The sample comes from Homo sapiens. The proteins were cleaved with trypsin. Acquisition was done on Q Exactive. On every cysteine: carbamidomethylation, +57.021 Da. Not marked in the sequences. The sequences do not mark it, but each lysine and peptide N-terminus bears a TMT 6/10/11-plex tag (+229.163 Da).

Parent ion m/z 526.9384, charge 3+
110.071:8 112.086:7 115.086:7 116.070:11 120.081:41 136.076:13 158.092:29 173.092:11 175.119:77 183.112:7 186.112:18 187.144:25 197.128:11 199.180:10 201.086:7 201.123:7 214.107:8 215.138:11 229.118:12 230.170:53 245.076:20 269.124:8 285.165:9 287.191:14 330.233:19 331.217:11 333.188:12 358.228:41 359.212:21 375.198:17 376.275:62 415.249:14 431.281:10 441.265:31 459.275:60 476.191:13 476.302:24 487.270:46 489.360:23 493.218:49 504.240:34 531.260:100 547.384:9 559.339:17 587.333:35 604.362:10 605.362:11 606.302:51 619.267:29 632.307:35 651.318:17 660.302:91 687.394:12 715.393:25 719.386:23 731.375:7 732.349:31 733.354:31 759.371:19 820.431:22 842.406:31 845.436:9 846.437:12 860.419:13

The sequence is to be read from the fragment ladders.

The neutral mass calculated from the precursor m/z 526.9384 and charge 3+ is 1577.793 Da.

y series from the C-terminal end, starting value H2O + H+ (19.018):
y1 175.119: +156.101 = R
y3 333.188: +158.069 = possibly A + S, or G + T (order not shown)
y4 493.218: +160.030 = C(+57.02)
y5 606.302: +113.084 = L/I
y6 719.386: +113.084 = L/I
y7 820.431: +101.045 = T
Last y -> MH+ (whole peptide): 758.37 = residues not identified by this step

We read the b series from the N-terminus, starting from a proton (1.007):
b1 359.212: +358.205 = E with the terminal +229.16
b3 531.260: +172.048 = possibly D + G (order not shown)
b4 660.302: +129.042 = E
b5 759.371: +99.069 = V
b6 860.419: +101.048 = T

Putting the steps together: E<172.048>EVTLLC<158.069>R. This is not a full sequence. Each L may be isoleucine.

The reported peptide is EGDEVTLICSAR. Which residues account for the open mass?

The gap of 172.048 is GD, calculated 172.048.
The gap of 158.069 is SA, calculated 158.069.
Peptide mass: 1577.792 Da (calculated).

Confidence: high
Fragment ions: b(3)+ = 531.260, b(4)+ = 660.302, y(1)+ = 175.119, whole tag = 230.170, y(5)+ = 606.302, y(4)+ = 493.218, a(4)+ = 632.307, b(6)-H2O+ = 842.406, y(1)-NH3+ = 158.092, y(6)+ = 719.386, y(7)+ = 820.431, b(1)+ = 359.212, b(5)+ = 759.371, b(6)+ = 860.419, y(4)-NH3+ = 476.191, y(3)+ = 333.188, a(1)+ = 331.217, a(5)+ = 731.375, imm. R-NH3 = 112.086